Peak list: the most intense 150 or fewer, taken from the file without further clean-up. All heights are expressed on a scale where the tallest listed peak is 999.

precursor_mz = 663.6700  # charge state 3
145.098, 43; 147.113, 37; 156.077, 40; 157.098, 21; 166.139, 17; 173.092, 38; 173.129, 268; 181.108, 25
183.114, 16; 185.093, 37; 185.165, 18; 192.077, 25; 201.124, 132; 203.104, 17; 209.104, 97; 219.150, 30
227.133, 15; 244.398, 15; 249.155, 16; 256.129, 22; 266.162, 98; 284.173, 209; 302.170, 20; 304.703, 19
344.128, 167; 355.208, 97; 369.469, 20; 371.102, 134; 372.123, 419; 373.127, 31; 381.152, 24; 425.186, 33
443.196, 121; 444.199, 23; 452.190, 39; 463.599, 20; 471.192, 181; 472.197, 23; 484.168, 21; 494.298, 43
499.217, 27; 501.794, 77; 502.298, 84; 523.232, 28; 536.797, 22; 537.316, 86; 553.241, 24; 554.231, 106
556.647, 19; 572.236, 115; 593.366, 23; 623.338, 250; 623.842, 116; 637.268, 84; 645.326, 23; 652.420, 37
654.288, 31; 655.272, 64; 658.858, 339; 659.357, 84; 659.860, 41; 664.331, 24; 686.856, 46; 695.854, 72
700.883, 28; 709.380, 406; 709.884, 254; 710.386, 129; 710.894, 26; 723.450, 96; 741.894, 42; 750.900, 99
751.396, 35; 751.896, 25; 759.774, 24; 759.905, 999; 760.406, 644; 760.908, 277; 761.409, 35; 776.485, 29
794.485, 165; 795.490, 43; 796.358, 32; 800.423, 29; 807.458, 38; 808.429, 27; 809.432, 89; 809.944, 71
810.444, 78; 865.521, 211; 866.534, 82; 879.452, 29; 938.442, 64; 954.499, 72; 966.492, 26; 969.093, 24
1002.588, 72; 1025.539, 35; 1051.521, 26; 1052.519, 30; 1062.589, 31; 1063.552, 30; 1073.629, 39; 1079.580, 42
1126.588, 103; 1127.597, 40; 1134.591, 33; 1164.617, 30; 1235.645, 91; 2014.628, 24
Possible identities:
  C(+39.99)DLVTTAGDAHAAAALLAHK [likely, 70%]
Identified fragments: 145.098 is int TA-CO | 147.113 is y1 | 173.092 is int TA | 173.129 is int VT-CO | 181.108 is int AH-CO | 183.114 is int VT-H2O | 185.093 is int TT-H2O | 201.124 is int VT | 203.104 is int TT | 209.104 is int AH | 266.162 is y2-H2O | 284.173 is y2 | 302.170 is int VTT | 344.128 is a3 | 355.208 is y3 | 372.123 is b3 | 373.127 is b3 13C | 381.152 is int GDAH | 443.196 is a4 | 444.199 is a4 13C | 471.192 is b4 | 472.197 is b4 13C | 501.794 is y10++ | 502.298 is y10++ 13C | 537.316 is y11++ | 554.231 is b5-H2O | 572.236 is b5 | 623.338 is y13++ | 623.842 is y13++ 13C | 652.420 is y6 | 655.272 is b6-H2O | 658.858 is y14++ | 659.357 is y14++ 13C | 659.860 is y14++ 13C2 | 709.380 is y15++ | 709.884 is y15++ 13C | 710.386 is y15++ 13C2 | 710.894 is y15++ 13C3 | 723.450 is y7 | 750.900 is y16-H2O++ | 751.396 is y16-H2O++ 13C | 751.896 is y16-H2O++ 13C2 | 759.905 is y16++ | 760.406 is y16++ 13C | 760.908 is y16++ 13C2 | 761.409 is y16++ 13C3 | 794.485 is y8 | 795.490 is y8 13C | 800.423 is y17-H2O++ | 809.432 is y17++ | 865.521 is y9 | 1002.588 is y10 | 1073.629 is y11

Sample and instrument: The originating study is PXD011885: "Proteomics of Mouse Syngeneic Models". Species: Mus musculus. Ten commonly used mouse syngeneic tumor models were characterised by proteomics, alongside genomics and transcriptomics, to compare them with human tumors for immuno-oncology model selection. Cells grown in vitro and tumors grown in immunocompetent strain-matched mice were split into membrane-enriched and soluble fractions. These runs are membrane fractions, one per model. Sample conditions: strain: F9; tumor type: teratocarcinoma; extract: membrane-enriched fraction. The protease here was trypsin. Acquisition: HCD on Q Exactive.